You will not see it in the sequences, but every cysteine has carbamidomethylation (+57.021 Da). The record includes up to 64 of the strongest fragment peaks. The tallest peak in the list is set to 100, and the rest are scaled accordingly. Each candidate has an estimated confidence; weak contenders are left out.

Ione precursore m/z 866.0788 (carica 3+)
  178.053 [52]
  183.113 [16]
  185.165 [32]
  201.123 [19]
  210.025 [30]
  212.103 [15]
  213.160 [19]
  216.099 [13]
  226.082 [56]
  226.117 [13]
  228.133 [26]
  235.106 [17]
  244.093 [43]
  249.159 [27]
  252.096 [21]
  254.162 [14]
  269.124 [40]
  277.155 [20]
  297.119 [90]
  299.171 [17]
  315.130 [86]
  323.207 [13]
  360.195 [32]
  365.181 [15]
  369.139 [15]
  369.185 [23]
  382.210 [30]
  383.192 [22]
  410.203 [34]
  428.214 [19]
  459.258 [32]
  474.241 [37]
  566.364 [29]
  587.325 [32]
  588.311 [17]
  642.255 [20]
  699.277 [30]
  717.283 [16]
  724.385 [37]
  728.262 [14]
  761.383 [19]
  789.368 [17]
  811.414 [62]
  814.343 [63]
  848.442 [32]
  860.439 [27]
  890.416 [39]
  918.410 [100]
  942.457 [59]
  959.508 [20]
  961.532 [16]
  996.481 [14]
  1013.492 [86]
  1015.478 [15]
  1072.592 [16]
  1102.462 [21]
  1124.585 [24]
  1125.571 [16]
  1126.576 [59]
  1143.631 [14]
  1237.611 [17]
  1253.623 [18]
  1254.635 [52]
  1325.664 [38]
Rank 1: ENALVQMADGNQAQLAMSHLNGQR (confidence 99%)
Modified residues: none
Chemical formula: C105H174N36O37S2
Calculated monoisotopic mass: 2595.2282 Da
Precursor error: -5.2 ppm
Matched intensity: 48%
Bond coverage: 13 of 23
Ion assignments: 185.165 LV-CO internal, 213.160 LV internal, 216.099 a2, 226.082 b2-H2O, 228.133 VQ internal, 244.093 b2, 297.119 b3-H2O, 299.171 NAL internal, 315.130 b3, 360.195 y3, 410.203 b4-H2O, 428.214 b4, 474.241 y4, 587.325 y5, 724.385 y6, 811.414 y7, 942.457 y8, 1013.492 y9, 1126.576 y10, 1237.611 y11-NH3, 1254.635 y11, 1325.664 y12

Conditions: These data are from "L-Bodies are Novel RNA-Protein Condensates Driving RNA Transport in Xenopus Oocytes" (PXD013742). The sample under study is from Xenopus laevis. Sample details: material: oocyte lysate, cross-linked, size-exclusion void-volume fractions; time: stage II oocyte. Digestion protease: trypsin. Instrument used: Q Exactive.